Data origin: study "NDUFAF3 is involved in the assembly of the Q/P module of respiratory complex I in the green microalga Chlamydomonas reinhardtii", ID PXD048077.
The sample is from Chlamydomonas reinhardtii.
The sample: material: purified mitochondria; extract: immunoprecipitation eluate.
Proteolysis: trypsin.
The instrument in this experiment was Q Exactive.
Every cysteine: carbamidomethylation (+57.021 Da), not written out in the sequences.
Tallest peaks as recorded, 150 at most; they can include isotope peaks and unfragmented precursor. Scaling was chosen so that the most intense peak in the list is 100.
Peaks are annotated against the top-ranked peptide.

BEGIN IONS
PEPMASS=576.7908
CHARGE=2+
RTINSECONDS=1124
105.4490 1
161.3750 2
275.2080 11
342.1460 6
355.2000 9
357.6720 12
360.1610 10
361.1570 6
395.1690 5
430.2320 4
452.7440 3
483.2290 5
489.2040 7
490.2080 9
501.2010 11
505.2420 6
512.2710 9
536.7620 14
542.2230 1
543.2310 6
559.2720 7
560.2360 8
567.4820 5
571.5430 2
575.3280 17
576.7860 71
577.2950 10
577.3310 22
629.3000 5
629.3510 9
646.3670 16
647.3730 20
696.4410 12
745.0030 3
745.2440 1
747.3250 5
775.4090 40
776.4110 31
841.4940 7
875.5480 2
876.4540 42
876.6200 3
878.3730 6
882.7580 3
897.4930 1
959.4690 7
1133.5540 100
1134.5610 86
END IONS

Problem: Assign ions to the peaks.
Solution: [(275.2080, "y2"), (360.1610, "b3-H2O"), (489.2040, "b4-H2O"), (512.2710, "y8^2"), (560.2360, "b5-H2O"), (576.7860, "prec^2"), (629.3510, "y5-NH3"), (646.3670, "y5"), (775.4090, "y6"), (776.4110, "y6 M+1"), (876.4540, "y7"), (878.3730, "b7")]

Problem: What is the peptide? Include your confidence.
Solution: {"EFTEAWNKK": 0.99}

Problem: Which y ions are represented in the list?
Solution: y2, y5, y6, y7 and y8.

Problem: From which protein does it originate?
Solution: ATP synthase F1 complex delta/epsilon subunit N-terminal domain-containing protein (CHLRE_11g467707v5, A8J9X1), residues 35 to 43.

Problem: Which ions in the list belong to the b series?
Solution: b7.

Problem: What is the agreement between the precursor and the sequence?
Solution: Compared with the calculated m/z (576.7878), the error amounts to +5.1 ppm.